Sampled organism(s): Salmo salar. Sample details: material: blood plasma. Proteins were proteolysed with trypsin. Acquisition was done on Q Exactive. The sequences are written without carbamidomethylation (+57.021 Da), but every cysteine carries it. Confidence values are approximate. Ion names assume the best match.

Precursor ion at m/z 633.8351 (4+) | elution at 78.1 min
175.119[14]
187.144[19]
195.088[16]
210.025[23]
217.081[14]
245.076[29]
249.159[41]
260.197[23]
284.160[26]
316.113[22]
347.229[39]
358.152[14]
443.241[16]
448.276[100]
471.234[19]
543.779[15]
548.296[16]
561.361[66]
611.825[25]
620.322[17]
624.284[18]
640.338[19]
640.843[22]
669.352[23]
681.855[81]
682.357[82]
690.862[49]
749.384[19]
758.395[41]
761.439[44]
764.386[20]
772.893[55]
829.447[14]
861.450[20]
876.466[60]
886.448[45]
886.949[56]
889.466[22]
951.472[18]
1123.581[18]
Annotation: 260.20 [y2 +IK] | 347.23 [y3 +S] | 448.28 [y4 +T] | 561.36 [y5 +I] | 761.44 [y7 +EA] | 876.47 [y8 +D] | 471.23 [b4] | 889.47 [b7 +YVR] | 1123.58 [b9 +PH] | 611.83 [b10++ +V] | 640.34 [b11++ +G] | 690.86 [b12++ +T] | 886.45 [b15++ +YLD] | 681.86 [b12-H2O++] | 249.16 [a2] | 443.24 [a4] | 195.09 [internal GH] | 217.08 [internal DE-CO] | 245.08 [internal DE] | 316.11 [internal DEA] | 358.15 [internal YGH] | 640.84 [b11++ 13C] | 682.36 [b12-H2O++ 13C] | 886.95 [b15++ 13C]
Call: LYGHYVRPHVGTYLDEAITSIK
ID confidence: very high
PTMs: none
Theoretical neutral mass: 2531.3173 Da
Precursor mass error: -2.4 ppm
Intensity explained: 72%
Bonds covered: 12 of 21
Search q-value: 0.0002
Observed mass: 2531.311 Da
Peptide ends: one end was not made by the enzyme
Order not shown by the fragments: L1-H4, Y5-R7, P8-H9, Y13-L14, E16-A17, I21-K22